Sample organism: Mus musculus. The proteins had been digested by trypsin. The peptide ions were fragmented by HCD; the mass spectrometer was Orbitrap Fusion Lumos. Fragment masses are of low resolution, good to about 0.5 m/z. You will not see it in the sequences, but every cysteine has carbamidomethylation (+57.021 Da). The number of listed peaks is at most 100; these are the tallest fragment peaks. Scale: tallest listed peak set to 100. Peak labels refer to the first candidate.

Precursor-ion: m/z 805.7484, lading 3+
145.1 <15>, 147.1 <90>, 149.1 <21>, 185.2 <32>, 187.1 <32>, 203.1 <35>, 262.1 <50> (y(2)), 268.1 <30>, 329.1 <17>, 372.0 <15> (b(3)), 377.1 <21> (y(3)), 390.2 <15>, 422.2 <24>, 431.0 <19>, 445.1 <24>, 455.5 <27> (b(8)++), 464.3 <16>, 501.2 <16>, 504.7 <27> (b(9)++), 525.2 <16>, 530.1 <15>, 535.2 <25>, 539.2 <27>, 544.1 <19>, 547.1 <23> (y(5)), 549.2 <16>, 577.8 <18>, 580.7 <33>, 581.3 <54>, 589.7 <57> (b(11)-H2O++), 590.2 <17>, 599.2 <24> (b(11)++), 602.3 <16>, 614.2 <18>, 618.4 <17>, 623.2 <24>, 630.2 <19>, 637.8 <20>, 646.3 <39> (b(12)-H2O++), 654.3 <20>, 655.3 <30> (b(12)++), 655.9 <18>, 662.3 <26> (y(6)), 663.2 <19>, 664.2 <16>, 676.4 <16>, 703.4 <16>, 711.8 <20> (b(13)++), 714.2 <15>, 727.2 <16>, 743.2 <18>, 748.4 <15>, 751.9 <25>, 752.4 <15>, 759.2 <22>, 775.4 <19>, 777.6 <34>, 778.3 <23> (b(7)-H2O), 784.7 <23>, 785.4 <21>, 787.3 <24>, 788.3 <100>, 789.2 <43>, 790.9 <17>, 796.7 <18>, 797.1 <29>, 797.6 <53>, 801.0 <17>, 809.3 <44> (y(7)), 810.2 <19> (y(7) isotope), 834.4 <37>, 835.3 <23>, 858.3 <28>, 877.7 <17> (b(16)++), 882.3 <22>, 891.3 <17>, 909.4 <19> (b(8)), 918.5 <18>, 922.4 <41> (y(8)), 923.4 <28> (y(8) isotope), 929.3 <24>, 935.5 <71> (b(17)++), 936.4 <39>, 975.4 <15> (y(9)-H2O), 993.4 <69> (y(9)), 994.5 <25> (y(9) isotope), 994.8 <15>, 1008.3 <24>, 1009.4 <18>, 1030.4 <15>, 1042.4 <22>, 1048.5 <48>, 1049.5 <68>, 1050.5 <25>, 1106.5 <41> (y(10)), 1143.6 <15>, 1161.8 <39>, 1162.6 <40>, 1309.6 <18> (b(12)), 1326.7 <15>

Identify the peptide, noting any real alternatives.
QDQIHSSIVSTLLALM[Oxidation]DGLDSR
Reliability: 99%

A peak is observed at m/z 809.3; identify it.
At m/z 809.3 the ion is y(7), which denotes the last 7 residues (MDGLDSR), charge 1+.

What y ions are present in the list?
y2, y3, y5, y6, y7, y8, y9 and y10.

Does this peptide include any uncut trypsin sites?
Zero.